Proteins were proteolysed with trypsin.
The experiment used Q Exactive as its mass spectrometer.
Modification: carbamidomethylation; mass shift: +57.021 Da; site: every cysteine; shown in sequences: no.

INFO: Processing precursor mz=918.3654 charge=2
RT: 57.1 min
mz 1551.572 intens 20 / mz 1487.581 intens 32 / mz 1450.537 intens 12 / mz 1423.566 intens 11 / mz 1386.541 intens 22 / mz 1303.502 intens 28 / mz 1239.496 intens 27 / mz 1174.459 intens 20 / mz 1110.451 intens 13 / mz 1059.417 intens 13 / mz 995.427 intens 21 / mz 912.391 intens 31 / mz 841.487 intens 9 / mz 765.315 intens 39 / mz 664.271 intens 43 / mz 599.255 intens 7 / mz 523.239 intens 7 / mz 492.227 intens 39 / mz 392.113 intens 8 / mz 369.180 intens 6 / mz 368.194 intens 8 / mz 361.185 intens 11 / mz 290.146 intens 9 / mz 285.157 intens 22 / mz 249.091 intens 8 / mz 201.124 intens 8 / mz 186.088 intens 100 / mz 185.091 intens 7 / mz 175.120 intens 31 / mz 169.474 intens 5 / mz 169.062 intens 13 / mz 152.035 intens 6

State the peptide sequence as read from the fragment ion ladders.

The precursor at m/z 918.3654, charge 2+, has a neutral mass of 1834.716 Da.

y ladder as read from the C-terminus, with water plus a proton (19.018) as the base:
y1 175.120: +156.102 = R
y2 290.146: +115.026 = D
y3 361.185: +71.039 = A
y4 492.227: +131.042 = M
y6 664.271: +172.044 = a gap consistent with D + G
y7 765.315: +101.044 = T
y8 912.391: +147.076 = F
y9 1059.417: +147.026 = M(+15.99)
y10 1174.459: +115.042 = D
y11 1303.502: +129.043 = E
y12 1450.537: +147.035 = M(+15.99)
y13 1551.572: +101.035 = T
MH+ - last y ion: 284.15 = a gap consistent with Q + R

b fragments, read from the N-terminus, starting with one proton (1.007):
b2 186.088: +185.081 = a gap consistent with A + N, or G + Q
b3 285.157: +99.069 = V

Sequence with mass gaps: (185.081 Da)VTM(ox)EDM(ox)FT(172.044 Da)MADR.

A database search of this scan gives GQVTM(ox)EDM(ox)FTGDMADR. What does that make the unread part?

Gap 185.081 -> GQ (185.080)
Gap 172.044 -> GD (172.048)
Total: 1834.717 Da calculated, 1834.716 Da from the precursor.

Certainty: 99%
Peak assignments: 169.062 b2-NH3, 175.120 y1, 186.088 b2, 201.124 internal-VT, 249.091 internal-TM(ox), 285.157 b3, 290.146 y2, 361.185 y3, 368.194 b4-H2O, 369.180 b4-NH3, 392.113 internal-M(ox)ED, 492.227 y4, 664.271 y6, 765.315 y7, 912.391 y8, 995.427 y9-CH4SO, 1059.417 y9, 1110.451 y10-CH4SO, 1174.459 y10, 1239.496 y11-CH4SO, 1303.502 y11, 1386.541 y12-CH4SO, 1450.537 y12, 1487.581 y13-CH4SO, 1551.572 y13